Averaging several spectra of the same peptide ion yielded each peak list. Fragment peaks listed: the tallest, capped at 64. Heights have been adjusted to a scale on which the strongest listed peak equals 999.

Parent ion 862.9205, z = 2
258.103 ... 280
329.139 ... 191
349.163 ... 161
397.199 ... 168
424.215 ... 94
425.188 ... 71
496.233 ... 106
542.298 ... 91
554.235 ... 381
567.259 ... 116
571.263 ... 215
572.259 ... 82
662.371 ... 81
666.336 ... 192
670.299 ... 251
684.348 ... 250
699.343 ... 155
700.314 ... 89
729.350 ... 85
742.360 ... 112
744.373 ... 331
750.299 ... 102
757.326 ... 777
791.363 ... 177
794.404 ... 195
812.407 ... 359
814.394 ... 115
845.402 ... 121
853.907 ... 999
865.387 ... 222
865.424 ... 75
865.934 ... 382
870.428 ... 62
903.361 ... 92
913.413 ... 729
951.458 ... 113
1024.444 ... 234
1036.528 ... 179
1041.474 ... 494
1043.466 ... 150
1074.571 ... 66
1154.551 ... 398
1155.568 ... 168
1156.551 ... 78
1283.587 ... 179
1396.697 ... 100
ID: QEALELQGVSSSFSDK (confidence 99%)
Modifications: none; Chemical formula: C73H117N19O29; Calculated monoisotopic mass: 1723.8265 Da; Explained intensity: 70%; Cleavages seen: 10 of 15; Residues whose order the peaks leave open: Q1-E2, G8-V9, S14-K16
Matched peaks:
349.16  y(3) +SDK
496.23  y(4) +F
670.30  y(6) +SS
757.33  y(7) +S
913.41  y(9) +GV
1041.47  y(10) +Q
1154.55  y(11) +L
1283.59  y(12) +E
1396.70  y(13) +L
258.10  b(2) +QE
329.14  b(3) +A
571.26  b(5) +LE
684.35  b(6) +L
812.41  b(7) +Q
1024.44  y(10)-NH3
424.22  b(4)-H2O
425.19  b(4)-NH3
554.24  b(5)-NH3
666.34  b(6)-H2O
794.40  b(7)-H2O
951.46  b(9)-NH3
853.91  precursor-H2O++
572.26  b(5) 13C
1155.57  y(11) 13C

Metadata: Source organism: Zea mays. Which fragmentation method? CID.